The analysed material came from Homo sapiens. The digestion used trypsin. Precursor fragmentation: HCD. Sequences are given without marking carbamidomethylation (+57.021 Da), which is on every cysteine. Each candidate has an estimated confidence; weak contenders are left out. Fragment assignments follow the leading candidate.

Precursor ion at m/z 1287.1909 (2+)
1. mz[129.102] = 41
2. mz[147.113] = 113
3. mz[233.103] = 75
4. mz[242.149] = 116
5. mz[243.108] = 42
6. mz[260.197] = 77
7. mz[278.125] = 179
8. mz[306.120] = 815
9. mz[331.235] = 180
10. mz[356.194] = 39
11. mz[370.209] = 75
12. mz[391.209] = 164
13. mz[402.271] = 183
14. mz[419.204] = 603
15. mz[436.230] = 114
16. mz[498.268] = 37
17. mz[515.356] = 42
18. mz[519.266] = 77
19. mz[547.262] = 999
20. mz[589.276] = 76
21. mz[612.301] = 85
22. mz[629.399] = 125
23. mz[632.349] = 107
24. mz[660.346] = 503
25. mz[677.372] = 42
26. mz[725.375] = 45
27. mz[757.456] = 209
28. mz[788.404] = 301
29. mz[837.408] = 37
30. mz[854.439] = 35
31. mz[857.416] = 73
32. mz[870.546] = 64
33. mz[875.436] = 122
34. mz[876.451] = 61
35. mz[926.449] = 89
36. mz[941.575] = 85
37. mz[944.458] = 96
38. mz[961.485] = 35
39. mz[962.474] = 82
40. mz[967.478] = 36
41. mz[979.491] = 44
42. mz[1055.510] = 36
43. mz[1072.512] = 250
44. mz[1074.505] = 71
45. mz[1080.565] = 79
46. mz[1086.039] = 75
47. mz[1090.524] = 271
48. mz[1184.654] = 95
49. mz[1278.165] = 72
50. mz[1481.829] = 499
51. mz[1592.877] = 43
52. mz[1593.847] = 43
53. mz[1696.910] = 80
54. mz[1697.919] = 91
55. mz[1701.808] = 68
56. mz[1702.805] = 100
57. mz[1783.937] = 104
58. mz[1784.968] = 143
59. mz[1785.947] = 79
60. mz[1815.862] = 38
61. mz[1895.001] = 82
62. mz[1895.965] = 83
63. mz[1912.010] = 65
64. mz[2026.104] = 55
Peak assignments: 147.11 y1 +K, 260.20 y2 +I, 331.24 y3 +A, 402.27 y4 +A, 515.36 y5 +L, 629.40 y6 +N, 757.46 y7 +Q, 870.55 y8 +I, 941.58 y9 +A, 1184.65 y11 +NE, 1481.83 y14 +PSL, 1696.91 y16 +SQ, 1783.94 y17 +S, 1912.01 y18 +Q, 129.10 y1-H2O, 1592.88 y15-NH3, 1895.00 y18-NH3, 356.19 IQN internal, 370.21 QIQ internal, 612.30 PSLNEA internal, 1697.92 y16 iso1
Peptide matches:
1. (+42.01)-QHLQIQSSQPSLNEAIQNLAAIK	99%
Mods: acetylation on the N-terminus | Formula: C111H185N33O37 | Calculated mass: 2572.3609 Da | Matched intensity: 27% | Backbone bonds with an ion: 14 of 22 | Protein: Glycine N-acyltransferase (GLYAT, Q6IB77) | Position in protein: 100-122 | Taxon: Homo sapiens | Observed mass: 2572.367 Da